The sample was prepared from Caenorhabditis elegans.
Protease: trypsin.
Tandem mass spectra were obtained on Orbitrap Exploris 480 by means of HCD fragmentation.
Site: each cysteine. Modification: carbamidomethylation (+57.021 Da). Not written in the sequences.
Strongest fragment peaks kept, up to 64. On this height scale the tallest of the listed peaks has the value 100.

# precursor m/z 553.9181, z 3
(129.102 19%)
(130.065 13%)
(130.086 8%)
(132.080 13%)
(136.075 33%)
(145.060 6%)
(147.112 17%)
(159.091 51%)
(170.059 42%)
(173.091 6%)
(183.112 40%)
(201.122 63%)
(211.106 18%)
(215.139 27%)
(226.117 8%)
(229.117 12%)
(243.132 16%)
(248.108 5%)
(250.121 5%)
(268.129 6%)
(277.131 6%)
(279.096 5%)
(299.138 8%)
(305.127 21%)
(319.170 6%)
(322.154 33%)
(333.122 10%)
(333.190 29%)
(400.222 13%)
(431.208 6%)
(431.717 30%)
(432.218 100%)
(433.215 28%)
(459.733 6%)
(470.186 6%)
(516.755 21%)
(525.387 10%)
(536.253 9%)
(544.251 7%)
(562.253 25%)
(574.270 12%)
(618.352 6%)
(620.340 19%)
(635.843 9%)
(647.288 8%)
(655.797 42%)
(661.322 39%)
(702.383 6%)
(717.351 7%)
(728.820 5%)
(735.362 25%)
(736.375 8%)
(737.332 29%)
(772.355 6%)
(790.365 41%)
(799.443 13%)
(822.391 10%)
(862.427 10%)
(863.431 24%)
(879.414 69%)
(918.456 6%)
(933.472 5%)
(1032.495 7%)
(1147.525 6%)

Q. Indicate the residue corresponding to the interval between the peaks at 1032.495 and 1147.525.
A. Measured gap 115.030 versus residue mass 115.027: a match to aspartate (D).

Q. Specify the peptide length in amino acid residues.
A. The peptide has 13 residues.

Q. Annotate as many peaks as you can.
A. y3 +SGR 319.170; y4 +N 433.215; y5 +E 562.253; y6 +V 661.322; y7 +E 790.365; y8 +K 918.456; y8²⁺ 459.733; y9 +N 1032.495; y9²⁺ 516.755; y10 +D 1147.525; y10²⁺ 574.270; y11²⁺ +Y 655.797; y12²⁺ +Y 737.332; y5-H2O 544.251; y7-H2O 772.355; y11-NH3²⁺ 647.288; y12-NH3²⁺ 728.820; a2 322.154; imm(Y) 136.075; imm(W) 159.091

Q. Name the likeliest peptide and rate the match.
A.
1. WYYDNKEVENSGR (0.99)